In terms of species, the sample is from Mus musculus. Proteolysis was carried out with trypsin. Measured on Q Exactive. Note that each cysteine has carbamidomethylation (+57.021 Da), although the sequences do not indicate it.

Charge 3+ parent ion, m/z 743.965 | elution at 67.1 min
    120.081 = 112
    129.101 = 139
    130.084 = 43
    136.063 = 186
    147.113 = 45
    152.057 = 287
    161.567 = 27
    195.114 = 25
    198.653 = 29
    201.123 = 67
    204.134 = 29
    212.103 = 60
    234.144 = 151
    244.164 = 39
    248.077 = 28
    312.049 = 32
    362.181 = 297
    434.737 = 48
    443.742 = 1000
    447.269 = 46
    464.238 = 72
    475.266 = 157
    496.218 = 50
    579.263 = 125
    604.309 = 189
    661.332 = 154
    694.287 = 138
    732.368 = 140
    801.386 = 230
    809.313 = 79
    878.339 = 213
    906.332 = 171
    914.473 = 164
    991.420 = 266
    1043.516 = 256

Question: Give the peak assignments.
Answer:
147.113 → y1
234.144 → y2
464.238 → y4
579.263 → y5
694.287 → y6
809.313 → y7
362.181 → b3
475.266 → b4
604.309 → b5
661.332 → b6
732.368 → b7
129.101 → y1-H2O
130.084 → y1-NH3
878.339 → y8-H3PO4
991.420 → y9-H3PO4
496.218 → y9-H3PO4++
801.386 → b8-H3PO4
914.473 → b9-H3PO4
1043.516 → b10-H3PO4
447.269 → a4

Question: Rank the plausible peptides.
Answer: [Gln->pyro-Glu]-QLHIEGAS[Phospho]LELS[Phospho]DDDTESK (almost certain)

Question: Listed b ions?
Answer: b3, b4, b5, b6 and b7.

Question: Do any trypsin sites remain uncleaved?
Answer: No missed cleavages.

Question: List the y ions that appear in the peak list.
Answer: y1, y2, y4, y5, y6 and y7.

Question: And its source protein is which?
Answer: Myosin-10 (Myh10, Q61879), residues 1945 to 1963.